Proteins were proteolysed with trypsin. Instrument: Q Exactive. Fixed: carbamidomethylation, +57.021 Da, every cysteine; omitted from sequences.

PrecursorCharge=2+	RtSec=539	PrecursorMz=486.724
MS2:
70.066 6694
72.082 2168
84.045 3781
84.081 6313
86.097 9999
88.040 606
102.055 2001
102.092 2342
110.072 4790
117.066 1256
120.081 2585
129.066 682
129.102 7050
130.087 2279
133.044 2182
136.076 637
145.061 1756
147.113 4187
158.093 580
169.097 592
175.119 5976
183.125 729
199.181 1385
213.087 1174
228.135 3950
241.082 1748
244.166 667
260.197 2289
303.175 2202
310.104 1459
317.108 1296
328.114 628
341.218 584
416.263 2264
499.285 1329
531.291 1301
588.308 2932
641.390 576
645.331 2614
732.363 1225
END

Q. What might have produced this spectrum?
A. [-17.0265]-QESGGDLQR (confidence 0.99)

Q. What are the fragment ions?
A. 84.045 a(1), 86.097 L/I immonium, 88.040 D immonium, 102.055 E immonium, 158.093 y(1)-NH3, 175.119 y(1), 213.087 a(2), 241.082 b(2), 303.175 y(2), 310.104 b(3)-H2O, 317.108 internal SGGD, 328.114 b(3), 416.263 y(3), 531.291 y(4), 588.308 y(5), 645.331 y(6), 732.363 y(7)

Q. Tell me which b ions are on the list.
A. b2 and b3.

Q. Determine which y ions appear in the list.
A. y1, y2, y3, y4, y5, y6 and y7.

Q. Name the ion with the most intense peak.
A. Peak at m/z 86.097, assigned L/I immonium: the immonium ion of leucine or isoleucine.

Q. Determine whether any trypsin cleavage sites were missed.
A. No missed cleavages.